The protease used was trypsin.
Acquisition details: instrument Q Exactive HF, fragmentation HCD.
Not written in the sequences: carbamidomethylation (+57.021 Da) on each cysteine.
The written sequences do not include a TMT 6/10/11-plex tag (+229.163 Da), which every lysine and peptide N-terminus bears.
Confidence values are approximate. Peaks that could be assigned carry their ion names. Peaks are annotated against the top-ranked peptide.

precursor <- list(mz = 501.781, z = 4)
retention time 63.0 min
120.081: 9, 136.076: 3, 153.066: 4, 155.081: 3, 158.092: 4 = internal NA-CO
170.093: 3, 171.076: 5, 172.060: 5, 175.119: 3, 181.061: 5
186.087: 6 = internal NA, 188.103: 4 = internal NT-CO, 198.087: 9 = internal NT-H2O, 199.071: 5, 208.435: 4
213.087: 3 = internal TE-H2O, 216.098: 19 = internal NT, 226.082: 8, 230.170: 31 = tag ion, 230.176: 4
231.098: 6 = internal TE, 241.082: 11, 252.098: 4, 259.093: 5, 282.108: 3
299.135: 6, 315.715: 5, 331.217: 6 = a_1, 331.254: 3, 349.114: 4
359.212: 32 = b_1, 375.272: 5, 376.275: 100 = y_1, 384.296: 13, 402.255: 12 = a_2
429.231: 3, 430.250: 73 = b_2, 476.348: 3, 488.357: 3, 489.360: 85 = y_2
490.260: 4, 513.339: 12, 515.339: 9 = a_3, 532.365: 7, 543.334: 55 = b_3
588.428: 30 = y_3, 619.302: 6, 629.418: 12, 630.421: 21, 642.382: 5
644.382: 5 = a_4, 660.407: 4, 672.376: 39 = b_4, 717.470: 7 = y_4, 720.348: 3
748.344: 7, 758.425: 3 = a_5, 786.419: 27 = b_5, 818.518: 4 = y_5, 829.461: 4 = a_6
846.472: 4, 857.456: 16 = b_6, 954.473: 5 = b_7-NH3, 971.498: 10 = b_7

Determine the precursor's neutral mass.
2003.095 Da, which is the difference m/z − 1.00728 multiplied by 4.

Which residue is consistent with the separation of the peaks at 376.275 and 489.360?
Spacing 113.085 -> leucine or isoleucine (L/I), residue mass 113.084.

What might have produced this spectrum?
EALENANTNTEVLK
Certainty: very high, 99%

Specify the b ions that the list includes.
b1, b2, b3, b4, b5, b6 and b7.

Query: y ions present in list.
y1, y2, y3, y4 and y5.

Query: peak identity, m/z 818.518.
It is y_5 at m/z 818.518: the last 5 residues (TEVLK), charge 1+.

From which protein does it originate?
Charged multivesicular body protein 4b (CHMP4B, Q9H444), residues 94 to 107.